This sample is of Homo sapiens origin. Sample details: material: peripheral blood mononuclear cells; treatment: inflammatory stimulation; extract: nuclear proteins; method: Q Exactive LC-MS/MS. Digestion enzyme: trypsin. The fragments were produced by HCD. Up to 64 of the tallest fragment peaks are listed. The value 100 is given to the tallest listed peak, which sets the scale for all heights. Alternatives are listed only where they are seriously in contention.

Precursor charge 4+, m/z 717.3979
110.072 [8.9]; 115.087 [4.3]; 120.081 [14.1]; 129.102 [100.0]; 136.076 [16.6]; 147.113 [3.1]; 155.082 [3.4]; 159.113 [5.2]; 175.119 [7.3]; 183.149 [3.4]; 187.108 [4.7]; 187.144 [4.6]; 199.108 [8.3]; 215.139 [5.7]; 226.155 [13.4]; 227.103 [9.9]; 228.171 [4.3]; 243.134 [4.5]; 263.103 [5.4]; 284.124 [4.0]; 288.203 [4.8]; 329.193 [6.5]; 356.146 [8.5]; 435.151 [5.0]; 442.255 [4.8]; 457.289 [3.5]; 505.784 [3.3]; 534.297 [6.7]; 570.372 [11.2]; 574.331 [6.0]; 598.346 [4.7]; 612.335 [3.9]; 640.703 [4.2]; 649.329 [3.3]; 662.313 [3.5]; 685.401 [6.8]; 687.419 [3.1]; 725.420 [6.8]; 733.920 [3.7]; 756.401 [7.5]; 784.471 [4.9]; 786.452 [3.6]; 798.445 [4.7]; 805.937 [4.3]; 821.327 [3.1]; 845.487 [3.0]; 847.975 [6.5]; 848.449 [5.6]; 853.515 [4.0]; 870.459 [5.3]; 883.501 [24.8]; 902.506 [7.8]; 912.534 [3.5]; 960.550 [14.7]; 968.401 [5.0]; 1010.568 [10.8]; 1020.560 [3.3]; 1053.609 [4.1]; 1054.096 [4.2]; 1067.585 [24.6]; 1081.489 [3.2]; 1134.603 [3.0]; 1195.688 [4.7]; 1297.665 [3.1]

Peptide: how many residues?
27 residues.

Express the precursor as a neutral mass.
M = (m/z − 1.00728) × 4 = 2865.562 Da.

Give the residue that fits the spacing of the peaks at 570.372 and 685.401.
A residue mass of 115.027, that of aspartate (D), matches the observed gap of 115.029.

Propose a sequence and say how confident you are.
VKGDFDVSVPKVEGTLKGPEVDLKGPR
Confidence in the match: almost certain

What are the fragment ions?
120.08 = immonium F, 175.12 = y1, 228.17 = b2, 284.12 = int GPE, 329.19 = y3, 435.15 = int GDFD, 457.29 = y4, 505.78 = y9^2, 534.30 = y10^2, 570.37 = y5, 598.35 = y11^2, 612.34 = int PKVEGT, 640.70 = y18^3, 662.31 = b6, 685.40 = y6, 733.92 = y14^2, 784.47 = y7, 798.45 = y15^2, 847.98 = y16^2, 960.55 = y18^2, 1010.57 = y9, 1053.61 = y20^2, 1067.59 = y10, 1195.69 = y11